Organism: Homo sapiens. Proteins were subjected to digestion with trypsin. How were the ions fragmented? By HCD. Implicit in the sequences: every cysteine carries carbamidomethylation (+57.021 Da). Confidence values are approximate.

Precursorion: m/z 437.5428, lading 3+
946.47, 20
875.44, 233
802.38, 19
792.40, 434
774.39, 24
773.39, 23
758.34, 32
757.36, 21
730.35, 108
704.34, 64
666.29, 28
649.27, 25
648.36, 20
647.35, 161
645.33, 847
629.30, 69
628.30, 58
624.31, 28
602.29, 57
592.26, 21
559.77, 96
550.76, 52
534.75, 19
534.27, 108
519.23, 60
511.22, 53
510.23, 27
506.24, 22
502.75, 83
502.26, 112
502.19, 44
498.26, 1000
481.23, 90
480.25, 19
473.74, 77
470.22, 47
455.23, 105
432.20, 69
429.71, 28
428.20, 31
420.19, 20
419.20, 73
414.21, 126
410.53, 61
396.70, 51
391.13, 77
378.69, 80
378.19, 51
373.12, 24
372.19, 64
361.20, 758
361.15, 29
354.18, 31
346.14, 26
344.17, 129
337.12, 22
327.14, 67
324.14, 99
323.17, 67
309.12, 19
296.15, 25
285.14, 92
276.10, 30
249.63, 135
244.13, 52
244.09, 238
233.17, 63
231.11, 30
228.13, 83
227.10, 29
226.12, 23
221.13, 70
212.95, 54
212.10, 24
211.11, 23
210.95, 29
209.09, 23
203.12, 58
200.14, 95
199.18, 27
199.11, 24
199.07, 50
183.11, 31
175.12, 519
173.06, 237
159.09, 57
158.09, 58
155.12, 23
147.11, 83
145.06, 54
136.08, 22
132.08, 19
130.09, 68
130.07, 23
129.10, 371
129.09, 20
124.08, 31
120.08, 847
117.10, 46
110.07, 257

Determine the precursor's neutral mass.
1309.607 Da, obtained as 3 × (m/z − 1.00728).

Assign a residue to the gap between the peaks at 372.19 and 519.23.
The difference is 147.04, which corresponds to methionine (M) with oxidation, residue mass 147.04.

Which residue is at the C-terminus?
Arginine [R].

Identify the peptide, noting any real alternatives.
KDGAM[+15.9949]FFHWR (99%)

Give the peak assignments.
m/z 498.26: y(3)
m/z 120.08: immonium F
m/z 645.33: y(4)
m/z 361.20: y(2)
m/z 175.12: y(1)
m/z 792.40: y(5)
m/z 110.07: immonium H
m/z 244.09: internal-DGA
m/z 173.06: internal-DG
m/z 875.44: y(6)-CH4SO
m/z 249.63: y(3)²⁺
m/z 344.17: y(2)-NH3
m/z 455.23: b(5)-CH4SO
m/z 324.14: internal-HW
m/z 285.14: internal-FH
m/z 481.23: y(3)-NH3
m/z 391.13: internal-DGAM[+15.9949]
m/z 432.20: internal-FFH
m/z 323.17: y(4)²⁺
m/z 372.19: b(4)
m/z 519.23: b(5)
m/z 628.30: y(4)-NH3
m/z 158.09: y(1)-NH3
m/z 159.09: immonium W
m/z 602.29: b(6)-CH4SO
m/z 145.06: internal-DG-CO
m/z 244.13: b(2)
m/z 396.70: y(5)²⁺
m/z 470.22: y(6)²⁺
m/z 354.18: b(4)-H2O
m/z 276.10: internal-GAM[+15.9949]
m/z 227.10: b(2)-NH3
m/z 666.29: b(6)
m/z 296.15: internal-HW-CO
m/z 649.27: b(6)-NH3
m/z 226.12: b(2)-H2O
m/z 946.47: y(7)-CH4SO
m/z 480.25: y(3)-H2O

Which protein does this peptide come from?
DNA methyltransferase 1-associated protein 1 (DMAP1, Q9NPF5), residues 106 to 115.

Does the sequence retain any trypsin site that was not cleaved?
missed=1; after K1.

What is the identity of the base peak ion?
The peak at m/z 498.26 is the ion y(3), which here means the last 3 residues (HWR), charge 1+.